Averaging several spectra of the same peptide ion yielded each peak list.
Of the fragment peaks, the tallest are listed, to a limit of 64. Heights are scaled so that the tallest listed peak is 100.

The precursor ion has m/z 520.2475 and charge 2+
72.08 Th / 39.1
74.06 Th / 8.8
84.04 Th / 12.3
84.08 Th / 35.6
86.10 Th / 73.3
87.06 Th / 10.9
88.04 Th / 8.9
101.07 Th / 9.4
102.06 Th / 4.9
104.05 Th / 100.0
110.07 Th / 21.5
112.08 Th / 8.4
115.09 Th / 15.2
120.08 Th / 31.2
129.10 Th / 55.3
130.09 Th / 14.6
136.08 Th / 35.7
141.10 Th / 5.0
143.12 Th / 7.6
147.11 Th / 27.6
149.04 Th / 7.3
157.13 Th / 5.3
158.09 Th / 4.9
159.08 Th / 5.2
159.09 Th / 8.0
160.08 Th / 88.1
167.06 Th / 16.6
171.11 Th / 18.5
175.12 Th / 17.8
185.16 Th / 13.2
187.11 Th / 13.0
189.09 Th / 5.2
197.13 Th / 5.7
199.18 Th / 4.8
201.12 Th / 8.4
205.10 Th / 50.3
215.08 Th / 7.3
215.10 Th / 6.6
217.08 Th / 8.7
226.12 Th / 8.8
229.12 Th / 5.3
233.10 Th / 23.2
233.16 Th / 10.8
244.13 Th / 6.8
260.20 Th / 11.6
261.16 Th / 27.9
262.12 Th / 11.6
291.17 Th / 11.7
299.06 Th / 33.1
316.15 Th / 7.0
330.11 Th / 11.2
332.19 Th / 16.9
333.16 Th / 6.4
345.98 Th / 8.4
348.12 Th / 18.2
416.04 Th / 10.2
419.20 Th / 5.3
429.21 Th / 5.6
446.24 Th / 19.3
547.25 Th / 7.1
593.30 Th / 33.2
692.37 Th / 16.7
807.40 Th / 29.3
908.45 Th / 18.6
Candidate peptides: {"MTDVFNANK": "very strong"}
PTMs: none | Theoretical neutral mass: 1038.4804 Da | Explained intensity: 57% | Backbone bonds with an ion: 8 of 8 | Stretches of unproven order: none
Peak assignments: 147.11: y1, 261.16: y2, 332.19: y3, 446.24: y4, 593.30: y5, 692.37: y6, 807.40: y7, 908.45: y8, 233.10: b2, 348.12: b3, 129.10: y1-H2O, 130.09: y1-NH3, 244.13: y2-NH3, 429.21: y4-NH3, 215.08: b2-H2O, 330.11: b3-H2O, 205.10: a2, 187.11: internal DV-CO, 189.09: internal TD-CO, 215.10: internal DV, 217.08: internal TD, 262.12: internal FN, 316.15: internal TDV, 333.16: internal FNA, 72.08: imm. V, 74.06: imm. T, 84.08: imm. K-NH3, 87.06: imm. N, 88.04: imm. D, 104.05: imm. M, 120.08: imm. F

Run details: This one is from Escherichia coli. For these spectra the fragmentation method was HCD.